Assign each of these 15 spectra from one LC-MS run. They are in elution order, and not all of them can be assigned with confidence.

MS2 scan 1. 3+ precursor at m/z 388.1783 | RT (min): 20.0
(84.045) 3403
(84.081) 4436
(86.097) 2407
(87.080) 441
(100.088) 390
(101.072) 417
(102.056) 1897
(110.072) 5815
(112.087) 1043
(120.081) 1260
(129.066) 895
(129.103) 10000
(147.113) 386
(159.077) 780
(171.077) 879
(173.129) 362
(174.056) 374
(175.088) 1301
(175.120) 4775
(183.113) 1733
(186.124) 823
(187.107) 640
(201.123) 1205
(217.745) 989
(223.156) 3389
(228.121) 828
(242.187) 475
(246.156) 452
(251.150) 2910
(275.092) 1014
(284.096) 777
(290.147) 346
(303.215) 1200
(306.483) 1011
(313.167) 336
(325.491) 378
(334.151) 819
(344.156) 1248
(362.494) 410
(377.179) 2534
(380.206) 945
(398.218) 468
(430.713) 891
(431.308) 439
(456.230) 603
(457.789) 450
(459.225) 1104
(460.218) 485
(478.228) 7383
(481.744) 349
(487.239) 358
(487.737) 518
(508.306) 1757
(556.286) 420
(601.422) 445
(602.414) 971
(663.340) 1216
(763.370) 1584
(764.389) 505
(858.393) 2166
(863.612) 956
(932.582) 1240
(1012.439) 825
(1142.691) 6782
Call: not identified

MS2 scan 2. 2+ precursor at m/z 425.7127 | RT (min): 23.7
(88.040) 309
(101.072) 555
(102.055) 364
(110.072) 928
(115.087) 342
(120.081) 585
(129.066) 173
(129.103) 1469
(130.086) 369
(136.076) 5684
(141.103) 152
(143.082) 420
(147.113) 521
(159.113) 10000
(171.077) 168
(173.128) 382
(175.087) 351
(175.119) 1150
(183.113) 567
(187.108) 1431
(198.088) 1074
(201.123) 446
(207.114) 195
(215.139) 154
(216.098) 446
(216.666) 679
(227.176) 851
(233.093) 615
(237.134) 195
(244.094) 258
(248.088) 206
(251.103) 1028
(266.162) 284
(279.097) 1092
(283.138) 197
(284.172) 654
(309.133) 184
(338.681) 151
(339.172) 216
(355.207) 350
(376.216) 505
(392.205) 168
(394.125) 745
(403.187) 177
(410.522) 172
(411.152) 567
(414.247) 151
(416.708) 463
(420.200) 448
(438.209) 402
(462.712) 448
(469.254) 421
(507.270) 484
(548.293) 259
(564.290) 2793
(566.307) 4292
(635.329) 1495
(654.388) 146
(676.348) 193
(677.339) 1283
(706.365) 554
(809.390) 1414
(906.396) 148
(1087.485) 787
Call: GSAAGGFQR
Conf.: probable, 90%
Theoretical neutral mass: 849.4093 Da
Mass error: +1.8 ppm
Intensity explained: 18%
Bonds covered: 5 of 8
From protein: AT-rich interactive domain-containing protein 1B (ARID1B, Q8NFD5)
Residues: 479-487
Organism: Homo sapiens
Order not shown by the fragments: G1-S2, G6-Q8
Fragment annotation: 175.12 is y1+, 507.27 is y4+, 564.29 is y5+, 635.33 is y6+, 706.37 is y7+, 216.10 is b3+, 198.09 is b3-H2O+, 416.71 is precursor-H2O++, 101.07 is imm Q, 120.08 is imm F
Probable second peptide in the scan: SVYDDQPNAHK, 3+, precursor 425.20. Ions: 147.11 is y1+, 187.11 is b2+, 284.17 is y2+, 355.21 is y3+, 469.25 is y4+, 566.31 is y5+, 809.39 is y7+, 1087.49 is y9+

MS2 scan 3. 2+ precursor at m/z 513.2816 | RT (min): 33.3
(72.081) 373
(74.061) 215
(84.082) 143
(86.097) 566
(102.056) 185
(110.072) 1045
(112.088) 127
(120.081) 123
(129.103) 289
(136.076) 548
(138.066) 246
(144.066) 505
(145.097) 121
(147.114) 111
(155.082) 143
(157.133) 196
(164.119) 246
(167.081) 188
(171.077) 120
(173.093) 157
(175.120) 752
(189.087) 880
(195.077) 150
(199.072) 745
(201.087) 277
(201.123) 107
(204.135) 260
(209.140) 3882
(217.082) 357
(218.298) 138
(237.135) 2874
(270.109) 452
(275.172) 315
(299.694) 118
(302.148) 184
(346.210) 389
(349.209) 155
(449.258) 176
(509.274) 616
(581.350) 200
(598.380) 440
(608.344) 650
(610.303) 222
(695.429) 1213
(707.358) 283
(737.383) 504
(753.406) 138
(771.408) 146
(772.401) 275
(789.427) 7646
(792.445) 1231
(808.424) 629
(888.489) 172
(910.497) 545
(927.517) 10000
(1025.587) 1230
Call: HVPGTPVYR
Conf.: outside chance, 35%
Fragment annotation: 175.12 is y1+, 789.43 is y7+, 888.49 is y8+, 237.14 is b2+, 771.41 is y7-H2O+, 772.40 is y7-NH3+, 209.14 is a2+, 155.08 is PG internal, 72.08 is imm V, 74.06 is imm T, 110.07 is imm H, 112.09 is imm R-NH3, 136.08 is imm Y

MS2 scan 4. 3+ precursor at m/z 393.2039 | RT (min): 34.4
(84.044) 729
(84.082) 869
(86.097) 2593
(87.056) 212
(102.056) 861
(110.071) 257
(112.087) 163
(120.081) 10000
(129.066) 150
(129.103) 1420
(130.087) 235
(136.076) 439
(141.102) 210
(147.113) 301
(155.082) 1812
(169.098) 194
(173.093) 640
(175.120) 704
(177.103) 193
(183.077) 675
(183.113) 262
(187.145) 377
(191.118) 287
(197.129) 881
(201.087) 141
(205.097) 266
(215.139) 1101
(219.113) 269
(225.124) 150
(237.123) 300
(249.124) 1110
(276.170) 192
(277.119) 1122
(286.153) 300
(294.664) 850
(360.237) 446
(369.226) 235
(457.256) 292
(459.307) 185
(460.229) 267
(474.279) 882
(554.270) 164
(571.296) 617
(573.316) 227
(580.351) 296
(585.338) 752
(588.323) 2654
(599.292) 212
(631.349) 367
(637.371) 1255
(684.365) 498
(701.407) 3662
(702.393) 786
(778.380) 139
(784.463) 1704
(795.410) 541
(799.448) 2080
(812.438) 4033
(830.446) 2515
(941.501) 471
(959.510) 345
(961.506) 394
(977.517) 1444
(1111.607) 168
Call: no peptide assigned

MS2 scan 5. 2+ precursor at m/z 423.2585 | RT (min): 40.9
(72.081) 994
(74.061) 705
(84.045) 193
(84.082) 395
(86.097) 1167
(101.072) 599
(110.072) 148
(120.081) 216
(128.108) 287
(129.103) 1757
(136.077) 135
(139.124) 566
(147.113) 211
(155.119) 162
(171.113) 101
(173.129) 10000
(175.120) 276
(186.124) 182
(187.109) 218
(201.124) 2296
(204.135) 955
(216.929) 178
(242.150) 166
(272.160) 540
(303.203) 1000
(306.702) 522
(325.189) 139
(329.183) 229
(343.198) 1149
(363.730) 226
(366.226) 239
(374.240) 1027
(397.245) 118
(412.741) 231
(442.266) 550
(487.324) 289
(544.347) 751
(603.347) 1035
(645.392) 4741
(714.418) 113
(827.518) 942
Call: unknown

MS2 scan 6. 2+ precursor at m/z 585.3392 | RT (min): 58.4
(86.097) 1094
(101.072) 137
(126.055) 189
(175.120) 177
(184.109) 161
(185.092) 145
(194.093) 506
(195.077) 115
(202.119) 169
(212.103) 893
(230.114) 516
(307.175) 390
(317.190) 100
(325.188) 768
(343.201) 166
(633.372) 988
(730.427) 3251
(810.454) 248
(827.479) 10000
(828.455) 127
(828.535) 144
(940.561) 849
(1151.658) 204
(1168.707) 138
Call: QTIPPPYVVR
Conf.: probable, 90%
Theoretical neutral mass: 1168.6604 Da
Mass error: +2.9 ppm
Intensity explained: 90%
Bonds covered: 5 of 9
From protein: BRISC and BRCA1-A complex member 1 (BABAM1, Q9NWV8)
Residues: 203-212
Organism: Homo sapiens
Order not shown by the fragments: Q1-T2, P6-V9
Fragment annotation: 175.12 is y1+, 633.37 is y5+, 317.19 is y5++, 730.43 is y6+, 827.48 is y7+, 940.56 is y8+, 230.11 is b2+, 343.20 is b3+, 810.45 is y7-NH3+, 212.10 is b2-H2O+, 325.19 is b3-H2O+, 101.07 is a1+, 202.12 is a2+, 86.10 is imm L/I

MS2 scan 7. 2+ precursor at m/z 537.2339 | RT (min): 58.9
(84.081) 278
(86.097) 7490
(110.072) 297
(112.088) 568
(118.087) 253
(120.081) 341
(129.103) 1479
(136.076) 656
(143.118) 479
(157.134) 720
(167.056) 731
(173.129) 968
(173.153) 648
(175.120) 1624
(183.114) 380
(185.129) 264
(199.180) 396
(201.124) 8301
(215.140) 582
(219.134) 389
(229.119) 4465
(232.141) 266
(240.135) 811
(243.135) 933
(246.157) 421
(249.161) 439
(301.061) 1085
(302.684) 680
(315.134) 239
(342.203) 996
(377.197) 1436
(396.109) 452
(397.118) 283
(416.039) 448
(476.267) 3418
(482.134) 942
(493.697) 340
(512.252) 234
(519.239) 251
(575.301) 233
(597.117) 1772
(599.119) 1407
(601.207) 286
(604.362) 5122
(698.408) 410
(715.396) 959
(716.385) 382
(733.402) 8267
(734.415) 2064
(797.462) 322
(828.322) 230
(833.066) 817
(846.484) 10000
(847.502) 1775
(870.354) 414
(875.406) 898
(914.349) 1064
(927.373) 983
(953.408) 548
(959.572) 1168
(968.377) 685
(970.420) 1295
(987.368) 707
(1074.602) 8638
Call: no confident match
Several fragments fit a peptide of similar m/z: DIIEKVMAR, 2+, precursor 537.80. Ions: 175.12 is y1+, 229.12 is b2+, 246.16 is y2+, 342.20 is b3+, 377.20 is y3+, 476.27 is y4+, 604.36 is y5+, 698.41 is b6+, 733.40 is y6+, 846.48 is y7+, 959.57 is y8+

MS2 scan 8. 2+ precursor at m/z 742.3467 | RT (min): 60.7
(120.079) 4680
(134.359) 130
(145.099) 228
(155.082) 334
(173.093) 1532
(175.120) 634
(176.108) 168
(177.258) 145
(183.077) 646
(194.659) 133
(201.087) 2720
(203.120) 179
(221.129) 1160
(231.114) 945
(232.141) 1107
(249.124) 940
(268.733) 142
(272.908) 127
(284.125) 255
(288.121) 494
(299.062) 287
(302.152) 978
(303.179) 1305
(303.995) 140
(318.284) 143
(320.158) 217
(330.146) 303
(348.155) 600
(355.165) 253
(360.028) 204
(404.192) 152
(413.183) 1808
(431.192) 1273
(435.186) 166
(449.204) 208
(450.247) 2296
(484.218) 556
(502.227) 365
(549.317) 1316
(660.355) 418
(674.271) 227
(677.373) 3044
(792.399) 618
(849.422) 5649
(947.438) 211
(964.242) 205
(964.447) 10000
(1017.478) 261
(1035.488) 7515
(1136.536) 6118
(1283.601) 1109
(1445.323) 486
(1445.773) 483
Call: no reliable match

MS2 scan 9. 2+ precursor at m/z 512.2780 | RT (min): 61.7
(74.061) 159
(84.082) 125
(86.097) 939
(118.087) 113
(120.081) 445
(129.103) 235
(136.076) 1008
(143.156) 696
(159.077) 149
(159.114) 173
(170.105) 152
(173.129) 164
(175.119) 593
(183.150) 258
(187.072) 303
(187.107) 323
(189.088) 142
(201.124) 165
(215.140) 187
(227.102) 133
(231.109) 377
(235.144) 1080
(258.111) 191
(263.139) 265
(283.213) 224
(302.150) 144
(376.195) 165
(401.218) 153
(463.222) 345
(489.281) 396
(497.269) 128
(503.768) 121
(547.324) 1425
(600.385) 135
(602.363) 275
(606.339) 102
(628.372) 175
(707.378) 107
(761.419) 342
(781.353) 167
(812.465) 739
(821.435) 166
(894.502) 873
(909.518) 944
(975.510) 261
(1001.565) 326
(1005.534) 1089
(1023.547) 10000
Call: no peptide assigned

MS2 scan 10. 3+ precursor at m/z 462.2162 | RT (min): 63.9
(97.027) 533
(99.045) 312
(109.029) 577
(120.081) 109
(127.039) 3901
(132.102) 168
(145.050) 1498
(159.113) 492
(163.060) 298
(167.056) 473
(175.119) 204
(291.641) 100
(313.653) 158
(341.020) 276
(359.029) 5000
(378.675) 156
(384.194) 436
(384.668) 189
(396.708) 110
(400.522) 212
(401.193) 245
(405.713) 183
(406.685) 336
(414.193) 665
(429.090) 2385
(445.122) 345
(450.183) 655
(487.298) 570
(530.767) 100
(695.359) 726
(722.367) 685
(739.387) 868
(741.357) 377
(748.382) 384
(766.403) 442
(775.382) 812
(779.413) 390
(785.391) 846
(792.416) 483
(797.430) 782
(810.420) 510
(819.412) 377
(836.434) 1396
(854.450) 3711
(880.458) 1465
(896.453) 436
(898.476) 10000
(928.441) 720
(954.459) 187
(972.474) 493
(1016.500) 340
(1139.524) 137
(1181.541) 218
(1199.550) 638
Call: unknown

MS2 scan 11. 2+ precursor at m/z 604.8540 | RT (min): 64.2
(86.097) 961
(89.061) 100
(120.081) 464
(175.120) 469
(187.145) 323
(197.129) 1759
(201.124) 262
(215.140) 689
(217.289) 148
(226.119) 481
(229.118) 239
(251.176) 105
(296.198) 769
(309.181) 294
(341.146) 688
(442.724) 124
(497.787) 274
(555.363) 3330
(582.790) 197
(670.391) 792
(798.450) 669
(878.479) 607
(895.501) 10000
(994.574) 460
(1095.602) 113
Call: ITVPQDPAVLR
Conf.: secure, 98%
Theoretical neutral mass: 1207.6925 Da
Mass error: +0.8 ppm
Intensity explained: 93%
Bonds covered: 6 of 10
From protein: Tryptophan--tRNA ligase, mitochondrial (WARS2, Q9UGM6)
Residues: 79-89
Organism: Homo sapiens
Order not shown by the fragments: I1-T2, P7-L10
Fragment annotation: 175.12 is y1+, 555.36 is y5+, 670.39 is y6+, 798.45 is y7+, 895.50 is y8+, 994.57 is y9+, 497.79 is y9++, 215.14 is b2+, 878.48 is y8-NH3+, 197.13 is b2-H2O+, 296.20 is b3-H2O+, 187.15 is a2+, 201.12 is TV internal, 226.12 is PQ internal, 341.15 is PQD internal, 86.10 is imm L/I

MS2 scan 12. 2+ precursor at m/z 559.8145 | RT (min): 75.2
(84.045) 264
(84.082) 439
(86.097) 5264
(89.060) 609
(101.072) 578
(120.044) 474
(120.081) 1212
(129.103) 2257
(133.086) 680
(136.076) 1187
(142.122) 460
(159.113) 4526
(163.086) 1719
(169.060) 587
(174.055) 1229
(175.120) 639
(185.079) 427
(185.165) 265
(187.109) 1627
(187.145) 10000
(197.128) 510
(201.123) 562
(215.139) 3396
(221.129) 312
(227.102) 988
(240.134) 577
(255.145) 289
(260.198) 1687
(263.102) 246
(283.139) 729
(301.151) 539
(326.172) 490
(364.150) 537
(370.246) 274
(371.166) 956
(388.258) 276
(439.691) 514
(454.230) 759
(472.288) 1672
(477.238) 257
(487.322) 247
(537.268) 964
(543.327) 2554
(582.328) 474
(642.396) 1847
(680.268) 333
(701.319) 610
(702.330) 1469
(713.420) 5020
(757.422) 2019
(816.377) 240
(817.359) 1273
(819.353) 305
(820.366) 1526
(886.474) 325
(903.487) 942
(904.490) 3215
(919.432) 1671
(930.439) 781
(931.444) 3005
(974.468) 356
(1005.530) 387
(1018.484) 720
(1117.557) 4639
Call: ITFDVAPSRL
Conf.: probable, 95%
Theoretical neutral mass: 1117.6132 Da
Mass error: +1.2 ppm
Intensity explained: 39%
Bonds covered: 6 of 9
Order not shown by the fragments: P7-L10
Fragment annotation: 472.29 is y4+, 543.33 is y5+, 642.40 is y6+, 757.42 is y7+, 904.49 is y8+, 1005.53 is y9+, 215.14 is b2+, 477.24 is b4+, 886.47 is y8-H2O+, 197.13 is b2-H2O+, 187.15 is a2+, 364.15 is TFD internal, 86.10 is imm L/I, 120.08 is imm F

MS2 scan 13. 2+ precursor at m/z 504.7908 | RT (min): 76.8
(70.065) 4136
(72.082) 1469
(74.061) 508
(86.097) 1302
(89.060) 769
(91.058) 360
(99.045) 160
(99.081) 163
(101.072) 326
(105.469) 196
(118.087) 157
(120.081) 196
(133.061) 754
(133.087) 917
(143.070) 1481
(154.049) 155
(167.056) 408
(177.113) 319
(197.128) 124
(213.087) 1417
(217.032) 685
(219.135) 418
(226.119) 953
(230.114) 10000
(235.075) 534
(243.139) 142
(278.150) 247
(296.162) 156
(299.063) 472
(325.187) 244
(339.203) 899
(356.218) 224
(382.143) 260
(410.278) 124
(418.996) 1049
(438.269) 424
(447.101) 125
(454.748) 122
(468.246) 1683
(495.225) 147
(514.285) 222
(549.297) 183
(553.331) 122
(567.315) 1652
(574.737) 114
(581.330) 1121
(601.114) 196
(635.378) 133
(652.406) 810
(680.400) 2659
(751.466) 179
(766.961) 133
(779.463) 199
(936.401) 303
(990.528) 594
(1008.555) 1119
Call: VPQLEIVPN
Conf.: probable, 90%
Theoretical neutral mass: 1007.5651 Da
Mass error: +1.9 ppm
Intensity explained: 70%
Bonds covered: 7 of 8
From protein: Alpha-S1-casein (CSN1S1, P02662)
Residues: 121-129
Organism: Bos taurus
Order not shown by the fragments: V1-P2
Fragment annotation: 133.06 is y1+, 230.11 is y2+, 197.13 is b2+, 325.19 is b3+, 438.27 is b4+, 567.32 is b5+, 680.40 is b6+, 779.46 is b7+, 213.09 is y2-NH3+, 549.30 is b5-H2O+, 410.28 is a4+, 652.41 is a6+, 226.12 is PQ internal, 339.20 is PQL internal, 356.22 is LEI internal, 468.25 is PQLE internal, 581.33 is PQLEI internal, 70.07 is imm P, 72.08 is imm V, 86.10 is imm L/I, 101.07 is imm Q

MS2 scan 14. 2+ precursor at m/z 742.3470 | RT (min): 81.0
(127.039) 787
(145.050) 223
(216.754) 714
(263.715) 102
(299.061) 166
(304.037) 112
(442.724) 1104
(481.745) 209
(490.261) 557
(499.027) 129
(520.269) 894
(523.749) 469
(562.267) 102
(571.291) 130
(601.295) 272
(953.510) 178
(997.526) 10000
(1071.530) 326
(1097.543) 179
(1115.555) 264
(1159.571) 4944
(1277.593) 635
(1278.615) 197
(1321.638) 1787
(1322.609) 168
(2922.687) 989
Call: not identified

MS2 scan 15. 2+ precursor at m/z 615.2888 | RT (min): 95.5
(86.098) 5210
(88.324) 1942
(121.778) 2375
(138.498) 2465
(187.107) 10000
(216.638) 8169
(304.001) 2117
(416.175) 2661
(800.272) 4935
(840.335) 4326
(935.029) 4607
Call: unidentified

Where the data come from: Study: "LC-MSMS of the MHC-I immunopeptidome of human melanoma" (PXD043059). This one is from Homo sapiens. The study maps the MHC class I immunopeptidome of human melanoma to identify tumor antigens for immunotherapy. HLA class I-bound peptides were immunopurified and sequenced by LC-MS/MS, and the peptides were identified against sample-specific databases built from RNA-sequencing. The deposited runs come from several melanoma samples (cell lines or tumor tissues), each injected once or twice, with no treatment groups. Experimental condition: extract: MHC class I immunoprecipitated peptides. Digestion protocol: none (no protease). Spectra were acquired on orbitrap.